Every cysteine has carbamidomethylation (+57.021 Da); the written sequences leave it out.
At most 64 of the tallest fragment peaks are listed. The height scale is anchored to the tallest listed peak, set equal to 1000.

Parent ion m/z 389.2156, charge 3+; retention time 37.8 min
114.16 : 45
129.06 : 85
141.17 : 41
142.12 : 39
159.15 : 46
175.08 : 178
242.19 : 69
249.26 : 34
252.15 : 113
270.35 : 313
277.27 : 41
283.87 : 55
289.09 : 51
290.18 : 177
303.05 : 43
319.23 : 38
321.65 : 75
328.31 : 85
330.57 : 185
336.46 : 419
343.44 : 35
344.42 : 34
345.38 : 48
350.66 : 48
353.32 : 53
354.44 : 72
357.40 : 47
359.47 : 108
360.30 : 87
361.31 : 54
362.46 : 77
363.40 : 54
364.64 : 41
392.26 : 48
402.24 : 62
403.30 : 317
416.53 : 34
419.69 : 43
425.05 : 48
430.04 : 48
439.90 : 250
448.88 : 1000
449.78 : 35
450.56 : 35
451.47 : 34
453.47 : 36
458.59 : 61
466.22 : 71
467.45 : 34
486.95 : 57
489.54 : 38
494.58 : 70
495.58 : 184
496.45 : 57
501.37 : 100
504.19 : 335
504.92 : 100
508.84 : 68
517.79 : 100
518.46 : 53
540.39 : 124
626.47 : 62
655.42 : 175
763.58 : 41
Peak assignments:
* 290.18 = y2
* 403.30 = y3
* 540.39 = y4
* 655.42 = y5
* 328.31 = y5 2+
* 392.26 = y6 2+
* 448.88 = y7 2+
* 270.35 = b2
* 626.47 = b5
* 763.58 = b6
* 439.90 = y7-H2O 2+
* 252.15 = b2-H2O
* 114.16 = a1
* 242.19 = a2
* 175.08 = y1 or y4-H2O 3+
Proposed sequence: (fo)-IQLKDHIDR (confidence 85%); none of these (confidence 15%)
Mods: formylation on the N-terminus
Calculated monoisotopic mass: 1164.6251 Da
Mass error: -0.1 ppm
Share of listed intensity explained: 45%
Bonds covered: 6 of 8
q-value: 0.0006
Observed mass: 1164.625 Da
Stretches of unproven order: I1-Q2, D8-R9

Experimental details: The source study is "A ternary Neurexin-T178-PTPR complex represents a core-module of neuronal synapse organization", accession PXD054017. The study covers Mus musculus and Rattus norvegicus. The sample: material: brain membrane fraction; treatment: affinity purification with anti-RTN4R; method: Orbitrap Elite, CID top10. Proteolytic enzyme: trypsin. Fragment tolerance: 0.5 m/z.